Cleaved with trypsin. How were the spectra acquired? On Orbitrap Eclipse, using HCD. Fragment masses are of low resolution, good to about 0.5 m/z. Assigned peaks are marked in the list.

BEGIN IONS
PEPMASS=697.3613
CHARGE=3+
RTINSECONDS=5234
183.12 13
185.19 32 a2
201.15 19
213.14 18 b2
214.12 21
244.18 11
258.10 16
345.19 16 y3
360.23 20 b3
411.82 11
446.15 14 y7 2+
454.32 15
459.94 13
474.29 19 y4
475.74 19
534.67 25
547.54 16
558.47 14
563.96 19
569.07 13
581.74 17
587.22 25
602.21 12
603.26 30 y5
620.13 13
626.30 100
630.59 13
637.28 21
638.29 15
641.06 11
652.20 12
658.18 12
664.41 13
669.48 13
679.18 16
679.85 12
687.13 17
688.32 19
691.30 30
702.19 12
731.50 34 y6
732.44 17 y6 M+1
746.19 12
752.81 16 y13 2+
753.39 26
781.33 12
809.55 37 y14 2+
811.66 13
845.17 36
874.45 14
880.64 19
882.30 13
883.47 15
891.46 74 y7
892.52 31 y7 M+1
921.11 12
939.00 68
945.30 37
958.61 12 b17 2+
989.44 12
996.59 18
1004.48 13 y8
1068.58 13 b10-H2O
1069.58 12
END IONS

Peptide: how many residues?
Residue count: 18.

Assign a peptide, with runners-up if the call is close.
#1 LVFLNLQGNSLC[+57.0215]QEEGIR, 0.99

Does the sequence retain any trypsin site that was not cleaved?
None present.

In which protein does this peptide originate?
Geranylgeranyl transferase type-2 subunit alpha (Rabggta, Q9JHK4), residues 535 to 552.